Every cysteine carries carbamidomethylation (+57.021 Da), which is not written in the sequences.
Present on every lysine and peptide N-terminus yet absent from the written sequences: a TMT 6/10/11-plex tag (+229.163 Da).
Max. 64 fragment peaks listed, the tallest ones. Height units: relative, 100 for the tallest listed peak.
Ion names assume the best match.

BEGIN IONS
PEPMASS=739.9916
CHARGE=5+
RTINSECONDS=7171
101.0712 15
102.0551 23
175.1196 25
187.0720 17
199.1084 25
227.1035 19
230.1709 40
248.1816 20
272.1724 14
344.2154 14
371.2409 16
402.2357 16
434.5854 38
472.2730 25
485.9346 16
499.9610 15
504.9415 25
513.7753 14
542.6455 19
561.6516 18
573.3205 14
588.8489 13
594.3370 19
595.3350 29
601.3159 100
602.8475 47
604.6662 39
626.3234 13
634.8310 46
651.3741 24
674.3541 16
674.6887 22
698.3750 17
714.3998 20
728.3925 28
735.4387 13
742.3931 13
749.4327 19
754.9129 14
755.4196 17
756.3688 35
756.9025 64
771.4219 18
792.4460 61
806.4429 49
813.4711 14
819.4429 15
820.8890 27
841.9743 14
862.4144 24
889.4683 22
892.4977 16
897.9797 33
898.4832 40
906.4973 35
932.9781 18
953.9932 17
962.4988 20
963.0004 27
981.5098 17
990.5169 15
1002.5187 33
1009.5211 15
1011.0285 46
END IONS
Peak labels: y_1+ = 175.1196 | y_2+ = 272.1724 | y_11++ = 698.3750 | y_12++ = 754.9129 | y_15++ = 897.9797 | y_16++ = 962.4988 | y_17++ = 1011.0285 | y_17+++ = 674.3541 | b_1+ = 344.2154 | b_3+ = 472.2730 | b_4+ = 601.3159 | b_5+ = 714.3998 | b_6+ = 771.4219 | y_15-NH3++ = 889.4683 | y_16-NH3++ = 953.9932 | y_17-NH3++ = 1002.5187 | a_4+ = 573.3205 | immonium Q = 101.0712 | immonium E = 102.0551 | cleaved tag = 230.1709 | y_17+++ isotope = 674.6887 | y_12++ isotope = 755.4196 | y_15++ isotope = 898.4832 | y_16++ isotope = 963.0004
Sequences that fit:
1. NAGEIGEM[Oxidation]KDGVPEGTQLQAHRNPTYRPR (prob. 90%)
Molecular formula: C151[13C]8H257N47[15N]2O50S; Theoretical neutral mass: 3694.9004 Da; Error: +5.7 ppm; Share of listed intensity explained: 39%; Measured neutral mass: 3694.922 Da; Residues the ladder does not order: A2-G3, E7-V12, G15-Q17, Q19-R27

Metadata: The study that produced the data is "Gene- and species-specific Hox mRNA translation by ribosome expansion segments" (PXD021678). Derived from Mus musculus. The study asks how a stem-loop in the 5' UTR of mouse Hoxa9 mRNA recruits ribosomes through rRNA expansion segment ES9S. RNA-protein complexes were pulled down with 4xS1m-aptamer fusion RNAs (Hoxa9 elements P3 and P4 in C3H/10T1/2 cell lysate; Hoxa9 IRES180 and an unrelated viral IRES in E11.5 embryo lysate) against an aptamer-only control, and quantified by TMT 6plex. 4xS1m aptamer RNA affinity pulldown from cryomilled lysates, RNase A elution, reduction/alkylation, trypsin digestion, C18 desalting, TMT 6plex labelling; nano-UPLC C18 180 min gradient, Orbitrap Elite data-dependent top-15 HCD. The sample: strain: C3H/10T1/2; material: cell lysate; extract: 4xS1m aptamer RNA pulldown, RNase A eluate. Protein cleavage by trypsin. MS instrument: LTQ Orbitrap Elite | fragmentation: HCD.